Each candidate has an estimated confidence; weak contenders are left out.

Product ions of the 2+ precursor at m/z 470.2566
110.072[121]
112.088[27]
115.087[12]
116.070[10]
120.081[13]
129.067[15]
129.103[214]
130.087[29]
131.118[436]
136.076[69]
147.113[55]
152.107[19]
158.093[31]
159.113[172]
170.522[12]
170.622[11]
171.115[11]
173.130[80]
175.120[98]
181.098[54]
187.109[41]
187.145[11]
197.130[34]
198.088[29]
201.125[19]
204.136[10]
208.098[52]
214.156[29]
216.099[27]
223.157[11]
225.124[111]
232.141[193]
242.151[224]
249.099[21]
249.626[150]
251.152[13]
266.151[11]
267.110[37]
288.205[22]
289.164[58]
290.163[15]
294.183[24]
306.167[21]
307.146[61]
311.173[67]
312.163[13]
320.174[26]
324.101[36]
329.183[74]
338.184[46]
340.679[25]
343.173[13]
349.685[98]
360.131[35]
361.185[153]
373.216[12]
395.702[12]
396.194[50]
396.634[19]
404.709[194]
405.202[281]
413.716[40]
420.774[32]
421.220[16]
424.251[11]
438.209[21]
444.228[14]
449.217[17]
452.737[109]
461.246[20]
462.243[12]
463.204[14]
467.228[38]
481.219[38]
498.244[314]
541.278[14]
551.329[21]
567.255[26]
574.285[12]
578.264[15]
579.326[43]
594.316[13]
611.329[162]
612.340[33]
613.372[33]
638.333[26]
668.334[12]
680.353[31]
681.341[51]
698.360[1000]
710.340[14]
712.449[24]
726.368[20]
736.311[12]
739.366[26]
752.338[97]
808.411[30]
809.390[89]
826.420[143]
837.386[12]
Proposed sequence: LQSLHEGR, confident, 99%
Theoretical neutral mass: 938.4934 Da; Error: +5.6 ppm; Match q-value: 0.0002; Protein: Rho GTPase-activating protein 8 (ARHGAP8, P85298); Protein's organism: Homo sapiens; Measured neutral mass: 938.499 Da; Order not fixed by the main ion series: none
Assignments: 110.072 = immonium H; 112.088 = immonium R-17; 158.093 = y1-17; 173.130 = SL-28 internal; 175.120 = y1; 198.088 = QS-18 internal; 201.125 = SL internal; 214.156 = a2; 216.099 = QS internal; 223.157 = LH-28 internal; 225.124 = b2-17; 232.141 = y2; 242.151 = b2; 249.099 = HE-18 internal; 249.626 = y4^2+; 251.152 = LH internal; 267.110 = HE internal; 306.167 = y5^2+; 311.173 = b3-18; 320.174 = SLH-18 internal; 329.183 = b3; 338.184 = SLH internal; 340.679 = y6-18^2+; 343.173 = y3-18; 349.685 = y6^2+; 361.185 = y3; 404.709 = y7-18^2+; 405.202 = y7-17^2+; 413.716 = y7^2+; 461.246 = p-18^2+; 467.228 = SLHE internal; 481.219 = y4-17; 498.244 = y4; 551.329 = a5; 579.326 = b5; 611.329 = y5; 680.353 = y6-18; 681.341 = y6-17; 698.360 = y6; 808.411 = y7-18; 809.390 = y7-17; 826.420 = y7

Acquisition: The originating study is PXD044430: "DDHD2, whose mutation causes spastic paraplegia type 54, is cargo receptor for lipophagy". The sample derives from Homo sapiens. Sample conditions: strain: 293T; material: cell lysate; genotype: FLAG-DDHD2 overexpression; treatment: oleic acid; extract: anti-FLAG immunoprecipitation. The peptides come from proteins digested with trypsin. Fragment spectra were generated by HCD and measured on Orbitrap Fusion Lumos.